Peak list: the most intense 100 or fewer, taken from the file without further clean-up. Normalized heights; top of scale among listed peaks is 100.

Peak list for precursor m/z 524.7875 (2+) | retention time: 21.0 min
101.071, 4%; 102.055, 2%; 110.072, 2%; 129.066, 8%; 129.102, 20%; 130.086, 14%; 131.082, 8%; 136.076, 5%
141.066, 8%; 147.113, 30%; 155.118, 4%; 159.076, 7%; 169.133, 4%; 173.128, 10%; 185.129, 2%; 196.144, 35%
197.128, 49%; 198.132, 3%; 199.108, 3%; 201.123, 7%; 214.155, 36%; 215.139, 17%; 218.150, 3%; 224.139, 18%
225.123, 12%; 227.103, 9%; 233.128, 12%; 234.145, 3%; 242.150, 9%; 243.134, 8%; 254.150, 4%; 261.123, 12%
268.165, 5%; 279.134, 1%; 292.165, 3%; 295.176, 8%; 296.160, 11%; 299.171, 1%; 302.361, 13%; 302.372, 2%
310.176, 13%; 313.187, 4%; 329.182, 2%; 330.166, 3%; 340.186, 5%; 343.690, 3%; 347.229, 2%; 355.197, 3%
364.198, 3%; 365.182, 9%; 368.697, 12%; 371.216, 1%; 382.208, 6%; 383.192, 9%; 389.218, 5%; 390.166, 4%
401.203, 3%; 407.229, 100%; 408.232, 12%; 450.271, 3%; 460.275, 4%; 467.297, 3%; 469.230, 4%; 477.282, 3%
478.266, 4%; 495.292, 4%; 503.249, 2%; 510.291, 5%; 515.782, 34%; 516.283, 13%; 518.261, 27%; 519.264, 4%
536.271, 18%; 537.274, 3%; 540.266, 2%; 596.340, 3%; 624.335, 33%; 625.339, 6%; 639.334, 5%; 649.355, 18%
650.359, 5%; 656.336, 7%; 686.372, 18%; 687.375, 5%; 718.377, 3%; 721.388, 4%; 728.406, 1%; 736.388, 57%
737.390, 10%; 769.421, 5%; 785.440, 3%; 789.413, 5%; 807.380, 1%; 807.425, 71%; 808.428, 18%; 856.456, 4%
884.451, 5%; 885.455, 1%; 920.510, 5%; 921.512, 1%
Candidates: {"QLASIEPYK": "99%"}
Calculated mass: 1047.5601 Da
Cleavages seen: 8 of 8
Precursor neutral mass: 1047.560 Da
Peak labels: a1 = 101.071, Imm-E = 102.055, y1-H2O = 129.102, y1-NH3 = 130.086, int(AS-CO) = 131.082, Imm-Y = 136.076, int(AS-H2O) = 141.066, y1 = 147.113, int(AS) = 159.076, int(SI-CO) = 173.128, int(LA) = 185.129, int(EP-CO) = 199.108, int(SI) = 201.123, a2 = 214.155, int(IE-CO) = 215.139, b2-H2O = 224.139, b2-NH3 = 225.123, int(EP) = 227.103, int(PY-CO) = 233.128, b2 = 242.150, int(IE) = 243.134, int(PY) = 261.123, y2-H2O = 292.165, b3-H2O = 295.176, b3-NH3 = 296.160, y2 = 310.176, b3 = 313.187, int(SIE) = 330.166, int(IEP) = 340.186, y6(2+) = 368.697, b4-H2O = 382.208, b4-NH3 = 383.192, y3-H2O = 389.218, int(EPY) = 390.166, int(ASIE) = 401.203, y3 = 407.229, y3+i = 408.232, b5-H2O = 495.292, int(IEPY) = 503.249, precursor-H2O(2+) = 515.782, precursor-H2O(2+)+i = 516.283, y4-H2O = 518.261, y4-H2O+i = 519.264, y4 = 536.271, y4+i = 537.274, b6-H2O = 624.335, b6-H2O+i = 625.339, y5 = 649.355, y5+i = 650.359, y6-H2O = 718.377, b7-H2O = 721.388, y6 = 736.388, y6+i = 737.390, y7-H2O = 789.413, y7 = 807.425, y7+i = 808.428, b8-H2O = 884.451, b8-H2O+i = 885.455, y8 = 920.510, y8+i = 921.512

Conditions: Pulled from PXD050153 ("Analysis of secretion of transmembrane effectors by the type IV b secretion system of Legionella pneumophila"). The sample was sourced from Legionella pneumophila. Protease used: trypsin. Peptides were fragmented with HCD and the spectra were recorded on Q Exactive.